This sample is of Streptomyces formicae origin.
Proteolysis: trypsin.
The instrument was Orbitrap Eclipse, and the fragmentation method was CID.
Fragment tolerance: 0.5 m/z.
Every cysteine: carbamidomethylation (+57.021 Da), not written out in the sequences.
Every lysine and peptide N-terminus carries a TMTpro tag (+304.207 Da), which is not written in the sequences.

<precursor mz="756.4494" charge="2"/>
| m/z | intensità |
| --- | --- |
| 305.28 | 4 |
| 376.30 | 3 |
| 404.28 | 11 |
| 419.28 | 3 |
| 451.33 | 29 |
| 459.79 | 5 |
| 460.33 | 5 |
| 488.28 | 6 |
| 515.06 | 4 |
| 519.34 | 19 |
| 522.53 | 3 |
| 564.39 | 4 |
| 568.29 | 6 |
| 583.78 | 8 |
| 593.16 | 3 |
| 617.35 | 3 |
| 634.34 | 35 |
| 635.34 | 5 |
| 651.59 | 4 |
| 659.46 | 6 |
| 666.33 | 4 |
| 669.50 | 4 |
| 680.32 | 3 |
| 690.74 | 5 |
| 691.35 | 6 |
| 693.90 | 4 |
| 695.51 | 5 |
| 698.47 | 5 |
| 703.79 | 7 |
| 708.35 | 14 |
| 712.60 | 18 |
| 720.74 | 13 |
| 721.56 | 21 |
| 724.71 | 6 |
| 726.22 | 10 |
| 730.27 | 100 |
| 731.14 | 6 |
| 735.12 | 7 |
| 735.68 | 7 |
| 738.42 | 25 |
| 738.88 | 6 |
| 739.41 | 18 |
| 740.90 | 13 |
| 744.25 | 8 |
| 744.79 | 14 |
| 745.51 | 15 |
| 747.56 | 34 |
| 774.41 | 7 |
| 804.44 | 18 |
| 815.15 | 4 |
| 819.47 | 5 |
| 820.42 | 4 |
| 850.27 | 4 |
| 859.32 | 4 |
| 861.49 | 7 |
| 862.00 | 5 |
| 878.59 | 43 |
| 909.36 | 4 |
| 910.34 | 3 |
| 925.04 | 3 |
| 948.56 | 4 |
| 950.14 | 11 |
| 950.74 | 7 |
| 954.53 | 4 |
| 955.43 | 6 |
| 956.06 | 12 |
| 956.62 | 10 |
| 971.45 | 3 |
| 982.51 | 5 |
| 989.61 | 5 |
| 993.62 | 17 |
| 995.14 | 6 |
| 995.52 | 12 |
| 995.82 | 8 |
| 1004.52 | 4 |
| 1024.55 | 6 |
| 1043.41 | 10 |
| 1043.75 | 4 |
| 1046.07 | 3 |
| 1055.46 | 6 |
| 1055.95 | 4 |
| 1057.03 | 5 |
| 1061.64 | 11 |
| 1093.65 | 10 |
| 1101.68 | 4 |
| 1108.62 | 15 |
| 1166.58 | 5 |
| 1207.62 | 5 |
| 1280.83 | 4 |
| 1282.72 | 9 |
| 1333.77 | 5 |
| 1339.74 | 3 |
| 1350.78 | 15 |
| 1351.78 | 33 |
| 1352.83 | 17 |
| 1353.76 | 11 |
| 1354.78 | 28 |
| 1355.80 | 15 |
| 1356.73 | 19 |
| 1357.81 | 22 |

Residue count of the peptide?
Peptide length = 9 residues.

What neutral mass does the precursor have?
Multiplying (m/z − 1.00728) by 2 gives a neutral mass of 1510.884 Da.

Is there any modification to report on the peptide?
Modifications to report: none.

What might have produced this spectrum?
VDDGLGSIK
Estimated confidence: 99%

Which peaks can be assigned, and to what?
451.33 → y1
564.39 → y2
651.59 → y3
708.35 → y4
878.59 → y6
993.62 → y7
1108.62 → y8
404.28 → b1
519.34 → b2
634.34 → b3
691.35 → b4
804.44 → b5
861.49 → b6
948.56 → b7
1061.64 → b8
376.30 → a1
747.56 → prec-H2O++
635.34 → b3 iso1

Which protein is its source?
Cell envelope-associated transcriptional attenuator LytR-CpsA-Psr (KY5_3209, A0A291Q9Q4), residues 342 to 350.